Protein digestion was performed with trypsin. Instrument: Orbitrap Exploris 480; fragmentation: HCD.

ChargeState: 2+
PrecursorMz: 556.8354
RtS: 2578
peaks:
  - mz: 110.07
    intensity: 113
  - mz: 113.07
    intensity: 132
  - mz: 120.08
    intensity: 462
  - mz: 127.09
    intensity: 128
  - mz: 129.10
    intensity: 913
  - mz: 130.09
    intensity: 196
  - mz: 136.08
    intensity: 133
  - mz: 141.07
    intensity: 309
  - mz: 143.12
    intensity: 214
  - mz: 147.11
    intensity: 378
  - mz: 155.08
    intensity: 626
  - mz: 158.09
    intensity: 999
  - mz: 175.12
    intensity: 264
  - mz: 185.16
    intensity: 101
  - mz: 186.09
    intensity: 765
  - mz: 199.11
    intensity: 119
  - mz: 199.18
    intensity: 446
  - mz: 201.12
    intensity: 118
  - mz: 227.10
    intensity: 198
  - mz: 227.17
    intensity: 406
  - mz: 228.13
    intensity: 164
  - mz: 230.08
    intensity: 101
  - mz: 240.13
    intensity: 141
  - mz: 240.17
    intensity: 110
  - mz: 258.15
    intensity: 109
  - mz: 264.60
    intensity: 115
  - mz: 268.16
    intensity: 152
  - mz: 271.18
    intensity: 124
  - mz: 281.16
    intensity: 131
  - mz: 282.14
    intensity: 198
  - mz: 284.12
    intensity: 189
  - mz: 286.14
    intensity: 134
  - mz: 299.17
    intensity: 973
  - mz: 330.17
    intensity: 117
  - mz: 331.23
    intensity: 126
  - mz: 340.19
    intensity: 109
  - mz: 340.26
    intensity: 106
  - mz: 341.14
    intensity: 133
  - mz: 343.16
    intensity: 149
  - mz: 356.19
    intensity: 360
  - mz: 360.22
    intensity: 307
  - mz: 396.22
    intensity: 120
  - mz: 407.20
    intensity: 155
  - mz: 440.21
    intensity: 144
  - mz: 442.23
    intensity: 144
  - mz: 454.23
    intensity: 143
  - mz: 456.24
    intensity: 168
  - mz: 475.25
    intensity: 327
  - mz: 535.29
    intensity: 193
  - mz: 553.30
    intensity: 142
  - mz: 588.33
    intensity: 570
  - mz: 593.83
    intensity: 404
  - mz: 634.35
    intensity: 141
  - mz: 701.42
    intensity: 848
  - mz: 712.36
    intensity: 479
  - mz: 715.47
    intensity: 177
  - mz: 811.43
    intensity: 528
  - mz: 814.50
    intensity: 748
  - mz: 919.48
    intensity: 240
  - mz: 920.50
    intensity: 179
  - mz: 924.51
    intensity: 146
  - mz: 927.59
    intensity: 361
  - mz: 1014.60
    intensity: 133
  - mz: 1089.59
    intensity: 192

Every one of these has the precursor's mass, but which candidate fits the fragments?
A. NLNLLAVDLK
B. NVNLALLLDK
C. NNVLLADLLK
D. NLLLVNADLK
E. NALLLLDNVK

E fits best.

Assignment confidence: near certain, 99%
Peak labels: 129.10 -> y1-18 | 130.09 -> y1-17 | 147.11 -> y1 | 158.09 -> a2 | 186.09 -> b2 | 271.18 -> a3 | 281.16 -> b3-18 | 282.14 -> b3-17 | 299.17 -> b3 | 340.26 -> LLL internal | 343.16 -> LDN internal | 360.22 -> y3 | 442.23 -> LDNV internal | 475.25 -> y4 | 588.33 -> y5 | 701.42 -> y6 | 814.50 -> y7 | 927.59 -> y8